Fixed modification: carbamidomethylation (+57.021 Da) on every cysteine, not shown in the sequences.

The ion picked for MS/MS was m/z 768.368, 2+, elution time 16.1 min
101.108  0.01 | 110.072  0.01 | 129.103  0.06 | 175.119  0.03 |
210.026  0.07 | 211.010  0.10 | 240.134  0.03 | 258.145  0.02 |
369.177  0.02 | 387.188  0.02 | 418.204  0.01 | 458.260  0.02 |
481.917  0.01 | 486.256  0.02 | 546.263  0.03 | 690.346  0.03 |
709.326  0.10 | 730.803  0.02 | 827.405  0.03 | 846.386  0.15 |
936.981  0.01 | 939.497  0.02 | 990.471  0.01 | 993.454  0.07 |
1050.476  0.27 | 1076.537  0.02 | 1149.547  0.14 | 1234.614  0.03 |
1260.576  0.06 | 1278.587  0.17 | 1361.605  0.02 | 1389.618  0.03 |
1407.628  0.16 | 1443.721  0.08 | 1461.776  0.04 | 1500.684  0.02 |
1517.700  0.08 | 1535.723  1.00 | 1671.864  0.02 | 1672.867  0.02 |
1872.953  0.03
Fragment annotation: 101.11 is a1+, 110.07 is immonium H, 175.12 is y1+, 240.13 is b2-H2O+, 258.15 is b2+, 369.18 is b3-H2O+, 387.19 is b3+, 418.20 is y3+, 458.26 is a4+, 486.26 is b4+, 546.26 is y4+, 690.35 is b6+, 709.33 is y5+, 827.41 is b7+, 846.39 is y6+, 990.47 is b8+, 993.45 is y7+, 1050.48 is y8+, 1149.55 is y9+, 1260.58 is y10-H2O+, 1278.59 is y10+, 1361.61 is b11+, 1389.62 is y11-H2O+, 1407.63 is y11+, 1535.72 is parent+
Likeliest peptide: KEEVGFHYQNER
Confidence: confident, 99%
PTMs: none
Molecular formula: C67H98N20O22
Calculated mass: 1534.7165 Da
Cleavages seen: 10 of 11
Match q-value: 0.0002
Source protein: Hsp20/alpha crystallin superfamily protein (ACA1_209250, L8GZP5)
Protein positions: 317-328
Species: Acanthamoeba castellanii
Precursor neutral mass: 1534.721 Da
Order not shown by the fragments: N10-E11

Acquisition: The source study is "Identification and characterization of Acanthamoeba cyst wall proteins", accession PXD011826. Taxonomy: Acanthamoeba castellanii str. Neff. Experimental condition: strain: Neff; material: purified mature cyst walls. Proteins were subjected to digestion with trypsin.